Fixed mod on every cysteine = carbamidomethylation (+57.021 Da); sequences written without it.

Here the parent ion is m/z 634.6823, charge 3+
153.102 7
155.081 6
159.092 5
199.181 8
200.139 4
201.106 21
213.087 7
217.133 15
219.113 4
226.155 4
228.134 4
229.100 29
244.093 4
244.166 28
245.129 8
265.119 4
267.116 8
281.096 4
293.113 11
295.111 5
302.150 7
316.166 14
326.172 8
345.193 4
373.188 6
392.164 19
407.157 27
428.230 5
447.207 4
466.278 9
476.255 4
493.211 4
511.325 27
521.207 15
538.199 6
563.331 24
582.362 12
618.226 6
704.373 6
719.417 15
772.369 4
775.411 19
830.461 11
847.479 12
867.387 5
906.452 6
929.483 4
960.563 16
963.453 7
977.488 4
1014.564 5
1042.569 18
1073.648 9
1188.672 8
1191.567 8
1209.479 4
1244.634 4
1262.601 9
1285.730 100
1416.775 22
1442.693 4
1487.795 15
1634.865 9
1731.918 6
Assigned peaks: 244.17 -> y2 +PK; 511.33 -> y5 +PGL; 582.36 -> y6 +A; 719.42 -> y7 +H; 847.48 -> y8 +Q; 960.56 -> y9 +I; 1073.65 -> y10 +I; 1188.67 -> y11 +D; 1285.73 -> y12 +P; 1416.78 -> y13 +M; 1487.80 -> y14 +A; 1634.87 -> y15 +F; 1731.92 -> y16 +P; 226.16 -> y2-H2O; 830.46 -> y8-NH3; 153.10 -> b2-H2O; 155.08 -> GP internal; 201.11 -> MP-CO internal; 213.09 -> PD internal; 217.13 -> PF-CO internal; 219.11 -> FA internal; 229.10 -> MP internal; 245.13 -> PF internal; 302.15 -> GPF internal; 316.17 -> PFA internal; 326.17 -> PDI internal; 373.19 -> GPFA internal; 447.21 -> PFAM internal; 704.37 -> PDIIQH internal
Sequence: IGPFAMPDIIQHAPGLPK [near certain, 99%]
Mods: none | Formula: C89H140N22O22S | Monoisotopic mass: 1901.0233 Da | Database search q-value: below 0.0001

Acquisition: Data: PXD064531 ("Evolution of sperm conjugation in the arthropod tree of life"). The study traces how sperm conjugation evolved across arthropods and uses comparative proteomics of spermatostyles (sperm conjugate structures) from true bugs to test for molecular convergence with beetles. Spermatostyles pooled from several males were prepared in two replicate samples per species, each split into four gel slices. The sample: organism: Cuerna striata; material: spermatostyles (pooled from several males); extract: SDS-PAGE gel slice, in-gel tryptic digest; fraction: gel slice 2. Digestion enzyme: trypsin. Note that the instrument was Orbitrap Fusion Lumos.